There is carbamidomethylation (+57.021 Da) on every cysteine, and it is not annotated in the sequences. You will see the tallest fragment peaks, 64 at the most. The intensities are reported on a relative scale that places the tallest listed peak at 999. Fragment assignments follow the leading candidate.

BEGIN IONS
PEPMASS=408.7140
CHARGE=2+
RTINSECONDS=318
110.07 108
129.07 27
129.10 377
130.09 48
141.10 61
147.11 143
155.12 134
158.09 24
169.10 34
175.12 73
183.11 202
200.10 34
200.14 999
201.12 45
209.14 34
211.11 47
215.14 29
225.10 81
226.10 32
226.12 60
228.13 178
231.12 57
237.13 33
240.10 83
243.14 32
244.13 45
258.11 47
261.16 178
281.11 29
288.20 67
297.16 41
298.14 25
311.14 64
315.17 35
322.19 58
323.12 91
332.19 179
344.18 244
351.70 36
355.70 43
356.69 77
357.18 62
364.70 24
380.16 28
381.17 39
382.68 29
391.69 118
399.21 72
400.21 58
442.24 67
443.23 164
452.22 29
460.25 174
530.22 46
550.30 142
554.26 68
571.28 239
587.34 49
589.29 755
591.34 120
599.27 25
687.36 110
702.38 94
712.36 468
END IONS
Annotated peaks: y(1) +K = 147.11, y(2) +N = 261.16, y(3) +A = 332.19, y(4) +Q = 460.25, y(5) +E = 589.29, y(6) +L = 702.38, y(6)++ = 351.70, b(2) +NL = 228.13, b(3) +E = 357.18, y(1)-H2O = 129.10, y(1)-NH3 = 130.09, y(2)-NH3 = 244.13, y(3)-NH3 = 315.17, y(4)-H2O = 442.24, y(4)-NH3 = 443.23, y(5)-H2O = 571.28, b(2)-NH3 = 211.11, a(2) = 200.14, internal QA = 200.10, internal LE-CO = 215.14, internal EQ-H2O = 240.10, internal LE = 243.14, internal EQ = 258.11
Top hit: NLEQANK
Confidence in the match: 0.99
Not ruled out: none found
Modified residues: none
Elemental formula: C33H57N11O13
Calculated mass: 815.4137 Da
Explained intensity: 56%
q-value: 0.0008
Measured neutral mass: 815.413 Da

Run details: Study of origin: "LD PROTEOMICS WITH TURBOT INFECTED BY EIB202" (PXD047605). The origin of the sample is Scophthalmus maximus. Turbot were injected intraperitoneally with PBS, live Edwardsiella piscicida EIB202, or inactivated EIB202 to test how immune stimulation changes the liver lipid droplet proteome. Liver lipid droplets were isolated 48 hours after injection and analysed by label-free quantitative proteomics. Recorded for this sample: material: liver lipid droplets; time: 48 hours post-injection; treatment: PBS injection (control). Digestion was done with trypsin. Note that the data were acquired on Q Exactive HF with HCD fragmentation.